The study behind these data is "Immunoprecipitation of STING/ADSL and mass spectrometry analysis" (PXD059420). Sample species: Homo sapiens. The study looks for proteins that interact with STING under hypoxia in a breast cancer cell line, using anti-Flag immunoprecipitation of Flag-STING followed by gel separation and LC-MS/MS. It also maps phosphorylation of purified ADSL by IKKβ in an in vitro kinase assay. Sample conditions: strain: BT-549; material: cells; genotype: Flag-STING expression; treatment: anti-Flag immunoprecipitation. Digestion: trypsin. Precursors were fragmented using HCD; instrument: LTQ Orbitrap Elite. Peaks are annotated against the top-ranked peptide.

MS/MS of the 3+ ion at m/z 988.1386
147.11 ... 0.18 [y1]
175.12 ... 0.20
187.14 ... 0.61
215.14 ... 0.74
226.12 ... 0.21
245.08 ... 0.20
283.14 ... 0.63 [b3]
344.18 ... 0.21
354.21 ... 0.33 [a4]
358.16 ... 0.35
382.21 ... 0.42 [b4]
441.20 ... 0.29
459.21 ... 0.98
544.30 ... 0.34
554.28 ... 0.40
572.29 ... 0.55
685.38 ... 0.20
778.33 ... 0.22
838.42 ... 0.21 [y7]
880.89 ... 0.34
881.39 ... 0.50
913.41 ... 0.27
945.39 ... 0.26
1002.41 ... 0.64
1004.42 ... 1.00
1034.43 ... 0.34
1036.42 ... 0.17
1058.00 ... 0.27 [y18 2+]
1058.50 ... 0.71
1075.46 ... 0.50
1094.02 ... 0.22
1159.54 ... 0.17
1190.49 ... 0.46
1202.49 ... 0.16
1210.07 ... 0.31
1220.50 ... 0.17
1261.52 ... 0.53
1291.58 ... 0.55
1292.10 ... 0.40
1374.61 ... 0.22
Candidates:
  GPQVYTMAPPKEEMTQSQVSITC(cam)MVK, carrying a sodium ion in place of a proton (+21.982 Da) at an undetermined site, uncertain, 40%
  anything else, uncertain, 60%